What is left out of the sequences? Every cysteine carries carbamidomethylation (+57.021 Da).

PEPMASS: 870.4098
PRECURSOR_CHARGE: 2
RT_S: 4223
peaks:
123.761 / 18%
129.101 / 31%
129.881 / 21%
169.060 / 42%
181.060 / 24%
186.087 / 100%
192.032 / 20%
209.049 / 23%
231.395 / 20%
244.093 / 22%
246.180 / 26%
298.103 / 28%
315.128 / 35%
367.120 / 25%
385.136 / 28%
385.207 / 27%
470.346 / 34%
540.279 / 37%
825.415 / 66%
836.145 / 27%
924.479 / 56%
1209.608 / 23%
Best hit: ANESEADVVGLDYMVK
Est. probability: 90%
Molecular formula: C74H118N18O28S
Intensity explained: 71%
Cleavages seen: 7 of 15
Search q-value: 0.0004
Source protein: Peptidase M48 domain-containing protein (NITMOv2_1069, A0A0K2G986)
Residues: 213-228
Observed mass: 1738.805 Da
Order taken from the database: A1-N2, S4-E5, A6-V8, G10-D12, Y13-M14, V15-K16
Peak annotations:
246.18 → y2
540.28 → y4
825.42 → y7
924.48 → y8
1209.61 → y11
186.09 → b2
315.13 → b3
129.10 → y1-H2O
169.06 → b2-NH3
298.10 → b3-NH3
385.14 → b4-NH3
244.09 → int. NE
385.21 → int. ADVV

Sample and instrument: Sample organism: Nitrospira moscoviensis. Sample details: run type: fraction series; strain: M-1; genome: NZ_CP011801.1; material: cells; medium: NOB mineral salts medium with nitrite; setting: membrane bioreactor, steady state; extract: soluble protein fraction, high pH reversed-phase fractionated; fraction: high pH fraction 3. Protease: trypsin. Note that the instrument was Q Exactive.